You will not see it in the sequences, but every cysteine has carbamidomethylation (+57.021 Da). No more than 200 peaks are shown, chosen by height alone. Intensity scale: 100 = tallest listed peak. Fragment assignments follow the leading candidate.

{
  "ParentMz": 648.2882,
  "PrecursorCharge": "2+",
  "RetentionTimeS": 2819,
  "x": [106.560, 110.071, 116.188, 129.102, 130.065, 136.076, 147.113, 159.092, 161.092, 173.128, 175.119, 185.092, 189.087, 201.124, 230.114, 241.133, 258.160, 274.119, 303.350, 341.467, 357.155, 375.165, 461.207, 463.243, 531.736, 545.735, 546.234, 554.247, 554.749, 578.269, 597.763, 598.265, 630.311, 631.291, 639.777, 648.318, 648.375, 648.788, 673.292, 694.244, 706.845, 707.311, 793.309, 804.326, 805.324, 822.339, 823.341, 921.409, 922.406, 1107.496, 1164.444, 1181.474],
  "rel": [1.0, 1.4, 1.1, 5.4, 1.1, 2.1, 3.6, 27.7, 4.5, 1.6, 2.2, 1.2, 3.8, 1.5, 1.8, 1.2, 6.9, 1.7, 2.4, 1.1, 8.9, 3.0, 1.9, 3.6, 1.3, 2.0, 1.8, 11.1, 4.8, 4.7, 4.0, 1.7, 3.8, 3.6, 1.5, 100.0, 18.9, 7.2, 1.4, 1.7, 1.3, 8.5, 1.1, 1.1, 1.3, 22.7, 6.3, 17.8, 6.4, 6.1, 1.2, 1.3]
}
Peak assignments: 159.092 imm. W | 822.339 y6 | 921.409 y7 | 554.247 y8++ | 357.155 b3-H2O | 707.311 y5 | 922.406 y7 isotope | 823.341 y6 isotope | 1107.496 y8 | 129.102 y1-H2O | 554.749 y8++ isotope | 578.269 y4 | 161.092 a2 | 597.763 y9++ | 189.087 b2 | 463.243 y3 | 147.113 y1 | 375.165 b3 | 545.735 y8-NH3++ | 461.207 y7++ | 546.234 y8-NH3++ isotope | 274.119 SW internal | 598.265 y9++ isotope | 639.777 precursor-NH3++ | 804.326 y6-H2O
Peptide matches:
- TSWVDEDRCK (secure)
Modifications: only the fixed ones
Elemental formula: C53H82N16O20S
Precursor error: +0.5 ppm
Bonds covered: 8 of 9
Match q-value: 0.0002

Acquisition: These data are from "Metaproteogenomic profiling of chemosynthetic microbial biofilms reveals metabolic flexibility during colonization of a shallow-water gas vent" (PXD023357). Recorded for this sample: organism: microbial mat metagenome (Epsilon- and Gammaproteobacteria); material: filamentous microbial biofilm; setting: shallow-water marine gas vent, about 3 m depth; extract: total protein, Laemmli buffer and urea, in-gel trypsin digest; method: label-free nanoLC-MS/MS, C18, Q Exactive HF, data-dependent acquisition. The digestion used trypsin.